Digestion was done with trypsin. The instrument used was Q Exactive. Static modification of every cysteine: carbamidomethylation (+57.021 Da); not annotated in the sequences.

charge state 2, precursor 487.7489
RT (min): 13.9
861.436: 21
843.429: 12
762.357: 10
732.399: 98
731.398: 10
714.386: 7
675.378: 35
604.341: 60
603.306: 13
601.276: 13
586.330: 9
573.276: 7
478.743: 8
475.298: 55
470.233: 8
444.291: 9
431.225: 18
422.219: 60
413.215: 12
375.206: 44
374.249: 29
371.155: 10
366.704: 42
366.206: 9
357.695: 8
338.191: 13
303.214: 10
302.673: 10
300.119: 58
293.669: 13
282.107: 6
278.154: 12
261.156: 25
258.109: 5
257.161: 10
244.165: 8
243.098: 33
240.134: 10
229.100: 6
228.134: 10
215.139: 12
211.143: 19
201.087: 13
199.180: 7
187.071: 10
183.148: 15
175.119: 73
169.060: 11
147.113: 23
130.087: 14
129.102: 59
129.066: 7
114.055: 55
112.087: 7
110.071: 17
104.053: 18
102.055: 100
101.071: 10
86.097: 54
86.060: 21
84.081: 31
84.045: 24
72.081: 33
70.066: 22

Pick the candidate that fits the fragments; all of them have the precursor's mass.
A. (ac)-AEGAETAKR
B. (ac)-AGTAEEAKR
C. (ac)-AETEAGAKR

The answer is A, (ac)-AEGAETAKR.

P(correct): 99%
Labelled peaks:
- 84.045: immonium E-H2O
- 84.081: immonium K-NH3
- 86.060: a1+
- 101.071: internal GA-CO
- 102.055: immonium E
- 112.087: immonium R-NH3
- 114.055: b1+
- 129.066: internal GA
- 169.060: internal EG-H2O
- 175.119: y1+
- 187.071: internal EG
- 201.087: internal AE
- 243.098: b2+
- 258.109: internal EGA
- 282.107: b3-H2O+
- 293.669: y5-H2O++
- 300.119: b3+
- 302.673: y5++
- 303.214: y2+
- 338.191: y6++
- 357.695: y7-H2O++
- 366.704: y7++
- 371.155: b4+
- 374.249: y3+
- 422.219: y8-H2O++
- 431.225: y8++
- 475.298: y4+
- 478.743: p-H2O++
- 586.330: y5-H2O+
- 604.341: y5+
- 675.378: y6+
- 714.386: y7-H2O+
- 732.399: y7+
- 843.429: y8-H2O+
- 861.436: y8+